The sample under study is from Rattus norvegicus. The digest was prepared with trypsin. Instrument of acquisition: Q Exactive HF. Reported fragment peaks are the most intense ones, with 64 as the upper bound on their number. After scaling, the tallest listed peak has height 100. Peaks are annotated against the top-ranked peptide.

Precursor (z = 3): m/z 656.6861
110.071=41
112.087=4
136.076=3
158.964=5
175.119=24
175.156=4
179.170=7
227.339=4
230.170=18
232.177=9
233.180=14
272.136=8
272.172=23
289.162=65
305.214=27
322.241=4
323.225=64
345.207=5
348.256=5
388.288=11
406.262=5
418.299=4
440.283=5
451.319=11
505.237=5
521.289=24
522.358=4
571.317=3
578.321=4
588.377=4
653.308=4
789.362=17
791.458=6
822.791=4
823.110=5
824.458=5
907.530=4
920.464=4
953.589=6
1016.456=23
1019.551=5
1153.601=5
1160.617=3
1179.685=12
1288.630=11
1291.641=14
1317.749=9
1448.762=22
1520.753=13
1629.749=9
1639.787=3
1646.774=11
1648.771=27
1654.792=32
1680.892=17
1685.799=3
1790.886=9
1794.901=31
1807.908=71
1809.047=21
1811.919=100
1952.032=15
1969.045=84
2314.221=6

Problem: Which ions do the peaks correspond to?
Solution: 175.119 y1 +R; 289.162 y2 +N; 505.237 y4 +TD; 789.362 y6 +HF; 406.262 b1 +(tmtpro)-T; 521.289 b2 +D; 953.589 b3 +K(tmtpro); 1179.685 b5 +PE; 272.136 y2-NH3; 110.071 immonium H; 112.087 immonium R-NH3; 305.214 cleaved tag

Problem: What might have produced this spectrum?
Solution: (tmtpro)-TDK(tmtpro)PEHFTDNR (0.99)

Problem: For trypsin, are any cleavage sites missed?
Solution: Missed sites: 0.

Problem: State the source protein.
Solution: Tyrosine-protein phosphatase non-receptor type substrate 1 (Sirpa, P97710), residues 297 to 307 (shared; other genes: 1).

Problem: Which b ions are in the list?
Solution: b1, b2, b3 and b5.